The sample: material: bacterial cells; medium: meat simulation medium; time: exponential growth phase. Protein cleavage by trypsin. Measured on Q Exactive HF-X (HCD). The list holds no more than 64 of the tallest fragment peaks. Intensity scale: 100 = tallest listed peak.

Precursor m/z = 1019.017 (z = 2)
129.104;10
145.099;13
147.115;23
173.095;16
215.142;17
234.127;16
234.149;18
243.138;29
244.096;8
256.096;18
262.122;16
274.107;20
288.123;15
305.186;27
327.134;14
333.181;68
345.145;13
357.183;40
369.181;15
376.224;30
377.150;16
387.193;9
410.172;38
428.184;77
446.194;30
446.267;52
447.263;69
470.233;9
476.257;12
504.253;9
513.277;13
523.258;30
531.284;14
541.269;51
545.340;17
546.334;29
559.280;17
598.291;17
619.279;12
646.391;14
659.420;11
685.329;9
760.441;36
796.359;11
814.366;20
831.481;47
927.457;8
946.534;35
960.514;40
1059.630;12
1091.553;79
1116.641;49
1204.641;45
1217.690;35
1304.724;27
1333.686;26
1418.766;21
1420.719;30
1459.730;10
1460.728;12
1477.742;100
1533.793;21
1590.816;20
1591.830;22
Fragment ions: 147.115 y1+ +K, 234.149 y2+ +S, 305.186 y3+ +A, 376.224 y4+ +A, 447.263 y5+ +A, 546.334 y6+ +V, 659.420 y7+ +L, 946.534 y10+ +DAT, 1116.641 y12+ +GL, 1217.690 y13+ +T, 1304.724 y14+ +S, 1418.766 y15+ +N, 1533.793 y16+ +D, 243.138 b2+ +IE, 357.183 b3+ +N, 504.253 b4+ +F, 619.279 b5+ +D, 129.104 y1-H2O+, 215.142 a2+, 476.257 a4+, 288.123 internal-DAT, 377.150 internal-NFD, 387.193 internal-TGLD
Top hit: IENFDNSTGLDATLVAAASK, strong, 90%
Modifications: none
Chemical formula: C87H141N23O33
Calculated monoisotopic mass: 2036.0062 Da
Matched intensity: 33%
Bonds covered: 15 of 19